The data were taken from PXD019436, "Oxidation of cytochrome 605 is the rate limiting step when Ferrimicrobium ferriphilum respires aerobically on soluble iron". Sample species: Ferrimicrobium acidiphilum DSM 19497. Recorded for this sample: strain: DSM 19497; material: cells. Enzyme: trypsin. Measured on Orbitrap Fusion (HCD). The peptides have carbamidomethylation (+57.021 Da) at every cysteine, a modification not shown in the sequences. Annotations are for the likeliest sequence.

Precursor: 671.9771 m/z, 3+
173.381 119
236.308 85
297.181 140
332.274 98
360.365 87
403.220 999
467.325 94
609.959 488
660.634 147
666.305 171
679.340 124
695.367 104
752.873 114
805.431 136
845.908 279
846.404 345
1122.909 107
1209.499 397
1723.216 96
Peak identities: {"y4++": 297.181, "y6": 805.431, "y6++": 403.220, "y12++": 679.340, "y13++": 752.873, "y15++": 845.908, "y16+++": 609.959, "b12": 1209.499, "precursor-NH3+++": 666.305, "y15++ M+1": 846.404}
Suggested sequence: GEHGEFHGVSGDPDYVRR (fairly confident, 90%)
Molecular formula: C86H124N28O29 | Matched intensity: 77% | Backbone bonds with an ion: 6 of 17 | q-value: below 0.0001 | Source protein: General stress protein 69 (yhdN3, A0A0D8FR33) | Residues: 87-104 | Species: Ferrimicrobium acidiphilum | Precursor neutral mass: 2012.909 Da | Stretches of unproven order: G1-E2, G4-E5, H7-D12, P13-D14, Y15-R18